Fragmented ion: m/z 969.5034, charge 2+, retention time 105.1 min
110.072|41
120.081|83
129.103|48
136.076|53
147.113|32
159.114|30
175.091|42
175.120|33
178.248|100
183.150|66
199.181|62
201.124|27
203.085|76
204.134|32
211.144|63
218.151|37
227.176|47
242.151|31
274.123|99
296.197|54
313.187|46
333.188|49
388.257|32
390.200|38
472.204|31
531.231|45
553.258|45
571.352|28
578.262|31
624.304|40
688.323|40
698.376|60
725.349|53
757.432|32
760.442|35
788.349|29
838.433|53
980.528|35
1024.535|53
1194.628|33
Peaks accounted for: 147.113 = y1 +K | 204.134 = y2 +G | 390.200 = y4 +AD | 553.258 = y5 +Y | 624.304 = y6 +A | 725.349 = y7 +T | 838.433 = y8 +L | 1024.535 = y10 +SV | 1194.628 = y12 +GL | 227.176 = b2 +LL | 129.103 = y1-H2O | 296.197 = b3-H2O | 199.181 = a2 | 136.076 = imm. Y
Possible sequences:
1) LLSVDTDGLSVLTAYADGK	99%
Chemical formula: C85H140N20O31
Error: -3.7 ppm
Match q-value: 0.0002
Neutral mass: 1936.992 Da
Specificity: one end was not made by the enzyme

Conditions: The sample is from Moorella thermoacetica ATCC 39073. Recorded for this sample: strain: ATCC 39073. Proteins were cut into peptides with trypsin. These are HCD spectra acquired on Orbitrap Fusion Lumos.